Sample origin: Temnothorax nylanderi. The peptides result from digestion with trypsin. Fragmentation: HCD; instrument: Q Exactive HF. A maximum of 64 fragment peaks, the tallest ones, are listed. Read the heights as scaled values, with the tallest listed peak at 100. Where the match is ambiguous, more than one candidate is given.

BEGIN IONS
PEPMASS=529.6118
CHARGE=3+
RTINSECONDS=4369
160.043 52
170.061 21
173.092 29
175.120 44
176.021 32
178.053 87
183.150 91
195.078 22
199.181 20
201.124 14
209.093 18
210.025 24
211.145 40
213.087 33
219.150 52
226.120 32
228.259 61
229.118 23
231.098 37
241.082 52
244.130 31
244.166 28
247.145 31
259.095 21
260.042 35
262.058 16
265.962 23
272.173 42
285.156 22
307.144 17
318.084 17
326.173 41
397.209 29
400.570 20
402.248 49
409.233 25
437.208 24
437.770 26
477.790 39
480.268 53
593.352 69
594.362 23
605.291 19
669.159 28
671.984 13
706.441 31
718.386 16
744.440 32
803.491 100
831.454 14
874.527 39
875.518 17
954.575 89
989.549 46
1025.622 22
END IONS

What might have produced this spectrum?
EEEPLDAPLLAHPR
How sure: very high

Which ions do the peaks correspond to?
{"y1": 175.120, "a2": 231.098, "b2-18": 241.082, "b2": 259.095, "y2": 272.173, "internal PLD": 326.173, "internal PLDA": 397.209, "y11(3+)": 400.570, "y7(2+)": 402.248, "y3": 409.233, "y8(2+)": 437.770, "y4": 480.268, "y5": 593.352, "y6": 706.441, "y7": 803.491, "y8": 874.527, "y9": 989.549}